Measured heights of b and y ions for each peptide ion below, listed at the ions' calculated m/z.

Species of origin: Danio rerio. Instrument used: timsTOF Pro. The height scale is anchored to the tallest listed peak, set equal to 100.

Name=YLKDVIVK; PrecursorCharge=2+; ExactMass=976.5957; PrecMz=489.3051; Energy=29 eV
m/z,Relative,label
246.1812,8,y(2)+
277.1547,18,b(2)+
359.2653,40,y(3)+
405.2496,23,b(3)+
458.3337,53,y(4)+
520.2766,72,b(4)+
573.3607,60,y(5)+
619.3450,100,b(5)+
701.4556,90,y(6)+
732.4291,10,b(6)+
814.5397,25,y(7)+
831.4975,16,b(7)+

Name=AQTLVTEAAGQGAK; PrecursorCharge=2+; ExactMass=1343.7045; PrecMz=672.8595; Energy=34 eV
m/z,Relative,label
200.1030,7,b(2)+
275.1714,34,y(3)+
301.1506,22,b(3)+
403.2299,59,y(4)+
414.2347,33,b(4)+
460.2514,78,y(5)+
513.3031,18,b(5)+
531.2885,55,y(6)+
602.3256,48,y(7)+
614.3508,21,b(6)+
731.3682,43,y(8)+
814.4305,48,b(8)+
832.4160,100,y(9)+
931.4843,35,y(10)+
1044.5684,15,y(11)+
1145.6161,27,y(12)+

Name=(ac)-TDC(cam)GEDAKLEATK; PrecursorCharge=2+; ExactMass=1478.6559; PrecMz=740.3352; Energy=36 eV
m/z,Relative,label
248.1605,17,y(2)+
319.1976,58,y(3)+
448.2402,42,y(4)+
476.1446,76,b(4)+
561.3243,75,y(5)+
689.4192,100,y(6)+
720.2141,66,b(6)+
760.4564,39,y(7)+
791.2512,20,b(7)+
875.4833,44,y(8)+
1004.5259,42,y(9)+
1032.4303,34,b(9)+
1061.5474,59,y(10)+
1161.4729,68,b(10)+
1221.5780,37,y(11)+
1232.5100,22,b(11)+

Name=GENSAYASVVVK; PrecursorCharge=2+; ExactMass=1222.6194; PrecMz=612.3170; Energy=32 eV
m/z,Relative,label
246.1812,16,y(2)+
301.1143,27,b(3)+
345.2496,56,y(3)+
388.1463,18,b(4)+
444.3181,40,y(4)+
459.1834,45,b(5)+
531.3501,65,y(5)+
602.3872,100,y(6)+
622.2467,20,b(6)+
693.2839,23,b(7)+
765.4505,95,y(7)+
836.4876,58,y(8)+
923.5197,84,y(9)+
978.4527,16,b(10)+
1037.5626,22,y(10)+

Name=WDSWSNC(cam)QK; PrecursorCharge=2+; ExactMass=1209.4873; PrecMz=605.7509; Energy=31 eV
m/z,Relative,label
275.1714,40,y(2)+
302.1135,32,b(2)+
389.1456,33,b(3)+
435.2020,63,y(3)+
549.2449,79,y(4)+
575.2249,22,b(4)+
636.2770,100,y(5)+
662.2569,11,b(5)+
776.2998,18,b(6)+
822.3563,22,y(6)+
909.3883,53,y(7)+
1024.4153,38,y(8)+
1064.3890,26,b(8)+

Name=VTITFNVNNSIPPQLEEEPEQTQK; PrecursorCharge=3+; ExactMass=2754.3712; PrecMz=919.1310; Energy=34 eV
m/z,Relative,label
275.1714,20,y(2)+
314.2074,26,b(3)+
376.2191,25,y(3)+
415.2551,21,b(4)+
494.7327,39,y(8)++
559.2540,18,y(9)++
562.3235,15,b(5)+
615.7961,8,y(10)++
633.3203,35,y(5)+
676.3665,8,b(6)+
679.8253,32,y(11)++
728.3517,53,y(12)++
730.3730,32,y(6)+
775.4349,36,b(7)+
776.8781,100,y(13)++
833.4202,37,y(14)++
859.4156,7,y(7)+
933.9576,17,y(16)++
988.4582,26,y(8)+
990.9791,20,y(17)++
1003.5208,34,b(9)+
1090.5527,7,b(10)+
1097.5348,20,y(19)++
1117.5007,22,y(9)+
1203.6368,19,b(11)+
1552.7489,14,y(13)+

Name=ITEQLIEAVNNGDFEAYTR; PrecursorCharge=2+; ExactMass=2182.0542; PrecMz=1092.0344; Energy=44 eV
m/z,Relative,label
276.1666,68,y(2)+
344.1816,27,b(3)+
439.2299,28,y(3)+
472.2402,73,b(4)+
510.2671,58,y(4)+
585.3243,100,b(5)+
639.3097,38,y(5)+
698.4083,36,b(6)+
786.3781,12,y(6)+
827.4509,45,b(7)+
898.4880,28,b(8)+
958.4265,29,y(8)+
1072.4694,14,y(9)+
1111.5994,14,b(10)+
1186.5123,28,y(10)+
1225.6423,53,b(11)+
1285.5808,74,y(11)+
1598.7445,14,y(14)+

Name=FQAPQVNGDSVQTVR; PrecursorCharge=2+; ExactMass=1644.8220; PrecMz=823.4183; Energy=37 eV
m/z,Relative,label
276.1343,27,b(2)+
347.1714,100,b(3)+
375.2350,55,y(3)+
572.2827,45,b(5)+
602.3621,49,y(5)+
671.3511,57,b(6)+
689.3940,28,y(6)+
804.4210,15,y(7)+
861.4424,68,y(8)+
975.4854,45,y(9)+
1044.4745,14,b(10)+
1074.5538,27,y(10)+
1299.6652,53,y(12)+

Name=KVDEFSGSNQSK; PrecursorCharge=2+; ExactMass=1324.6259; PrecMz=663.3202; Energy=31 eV
m/z,Relative,label
228.1707,37,b(2)+
234.1448,41,y(2)+
343.1976,19,b(3)+
472.2402,41,b(4)+
476.2463,20,y(4)+
563.2784,83,y(5)+
619.3086,41,b(5)+
620.2998,46,y(6)+
707.3318,95,y(7)+
763.3621,36,b(7)+
850.3941,41,b(8)+
854.4003,73,y(8)+
964.4371,76,b(9)+
983.4429,44,y(9)+
1092.4956,41,b(10)+
1098.4698,100,y(10)+
1179.5277,46,b(11)+
1197.5382,37,y(11)+

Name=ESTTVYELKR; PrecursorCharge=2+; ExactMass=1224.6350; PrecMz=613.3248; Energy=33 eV
m/z,Relative,label
303.2139,53,y(2)+
416.2980,85,y(3)+
419.1772,14,b(4)+
518.2457,20,b(5)+
545.3406,71,y(4)+
708.4039,100,y(5)+
807.4723,46,y(6)+
908.5200,29,y(7)+
1009.5677,13,y(8)+
1096.5997,6,y(9)+

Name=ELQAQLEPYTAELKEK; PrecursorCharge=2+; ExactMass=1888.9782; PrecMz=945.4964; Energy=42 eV
m/z,Relative,label
243.1339,100,b(2)+
276.1554,68,y(2)+
371.1925,56,b(3)+
442.2296,55,b(4)+
517.3344,47,y(4)+
570.2882,79,b(5)+
683.3723,71,b(6)+
812.4149,75,b(7)+
818.4618,65,y(7)+
981.5251,11,y(8)+
1078.5779,36,y(9)+
1207.6205,44,y(10)+
1320.7046,40,y(11)+

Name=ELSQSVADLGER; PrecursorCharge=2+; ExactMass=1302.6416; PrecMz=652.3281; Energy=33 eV
m/z,Relative,label
474.2671,15,y(4)+
545.2566,11,b(5)+
589.2940,12,y(5)+
644.3250,100,b(6)+
660.3311,11,y(6)+
759.3995,6,y(7)+
846.4316,19,y(8)+
1061.5222,17,y(10)+
1129.5371,5,b(11)+

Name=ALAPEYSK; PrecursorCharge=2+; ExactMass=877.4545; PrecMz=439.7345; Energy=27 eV
m/z,Relative,label
234.1448,4,y(2)+
397.2082,100,y(3)+
526.2507,65,y(4)+
623.3035,61,y(5)+
645.3243,3,b(6)+
694.3406,54,y(6)+
807.4247,11,y(7)+

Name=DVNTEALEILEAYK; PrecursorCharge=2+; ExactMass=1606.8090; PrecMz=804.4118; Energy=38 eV
m/z,Relative,label
310.1761,35,y(2)+
329.1456,44,b(3)+
381.2133,28,y(3)+
430.1932,67,b(4)+
510.2558,100,y(4)+
559.2358,58,b(5)+
623.3399,94,y(5)+
630.2729,54,b(6)+
736.4240,80,y(6)+
743.3570,41,b(7)+
865.4666,83,y(7)+
872.3996,32,b(8)+
978.5506,72,y(8)+
985.4836,10,b(9)+
1049.5878,59,y(9)+
1098.5677,21,b(10)+
1178.6304,18,y(10)+
1279.6780,23,y(11)+